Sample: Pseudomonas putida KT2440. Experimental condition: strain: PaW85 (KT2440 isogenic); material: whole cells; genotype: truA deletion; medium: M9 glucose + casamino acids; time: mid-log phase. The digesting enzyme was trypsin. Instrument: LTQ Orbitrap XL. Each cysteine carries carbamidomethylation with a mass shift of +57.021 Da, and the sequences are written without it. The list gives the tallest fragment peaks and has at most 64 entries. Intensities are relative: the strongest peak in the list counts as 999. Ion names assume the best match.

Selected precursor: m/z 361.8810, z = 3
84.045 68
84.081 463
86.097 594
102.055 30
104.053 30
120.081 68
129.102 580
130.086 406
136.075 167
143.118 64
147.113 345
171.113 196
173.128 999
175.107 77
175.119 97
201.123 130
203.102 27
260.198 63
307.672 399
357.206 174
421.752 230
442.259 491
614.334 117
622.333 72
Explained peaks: E-H2O immonium at 84.045, L/I immonium at 86.097, E immonium at 102.055, AV-CO internal at 143.118, AV internal at 171.113, a(2) at 173.128, y(1) at 175.119, b(2) at 201.123, y(5)^2+ at 307.672, y(6)^2+ at 357.206, y(8)^2+ at 442.259, y(5) at 614.334
ID: SIAVVPEGRR
Confidence: strong, 90%
Other possibilities: none
Mods: none; Monoisotopic mass: 1082.6196 Da; Precursor mass error: +1.4 ppm; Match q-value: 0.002; From protein: High-affinity branched-chain amino acid transport ATP-binding protein (livF-I, Q88NR8); Organism: Pseudomonas putida; Observed mass: 1082.621 Da; Stretches of unproven order: S1-I2, A3-V4, P6-R9